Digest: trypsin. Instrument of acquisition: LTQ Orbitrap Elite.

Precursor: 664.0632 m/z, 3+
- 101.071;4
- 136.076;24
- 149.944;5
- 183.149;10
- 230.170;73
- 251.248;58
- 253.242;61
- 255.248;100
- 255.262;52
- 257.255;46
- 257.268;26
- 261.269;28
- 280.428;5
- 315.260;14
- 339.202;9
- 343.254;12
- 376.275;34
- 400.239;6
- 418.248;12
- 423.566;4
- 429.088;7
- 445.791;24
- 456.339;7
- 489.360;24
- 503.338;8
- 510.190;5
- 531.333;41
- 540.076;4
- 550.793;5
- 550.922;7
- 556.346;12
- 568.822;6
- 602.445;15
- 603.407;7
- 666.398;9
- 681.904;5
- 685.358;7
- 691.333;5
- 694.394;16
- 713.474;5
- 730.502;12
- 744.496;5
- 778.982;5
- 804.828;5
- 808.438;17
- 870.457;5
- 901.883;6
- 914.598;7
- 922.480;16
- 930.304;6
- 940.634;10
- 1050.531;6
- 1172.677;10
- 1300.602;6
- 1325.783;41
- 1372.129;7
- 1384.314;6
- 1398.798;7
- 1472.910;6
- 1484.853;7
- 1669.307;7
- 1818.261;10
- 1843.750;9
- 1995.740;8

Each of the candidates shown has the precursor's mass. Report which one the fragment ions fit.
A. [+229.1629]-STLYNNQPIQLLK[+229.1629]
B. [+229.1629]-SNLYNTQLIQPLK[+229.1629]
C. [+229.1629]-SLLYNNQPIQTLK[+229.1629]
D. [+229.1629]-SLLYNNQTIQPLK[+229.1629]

[+229.1629]-STLYNNQPIQLLK[+229.1629], candidate A.

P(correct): 99%
Labelled peaks: 230.170 is cleaved tag, 531.333 is b3, 376.275 is y1, 489.360 is y2, 136.076 is imm(Y), 808.438 is b5, 922.480 is b6, 694.394 is b4, 602.445 is y3, 418.248 is b2, 730.502 is y4, 940.634 is y6, 666.398 is a4, 339.202 is QPI internal, 503.338 is a3, 1050.531 is b7, 400.239 is b2-H2O, 713.474 is y4-NH3, 101.071 is imm(Q)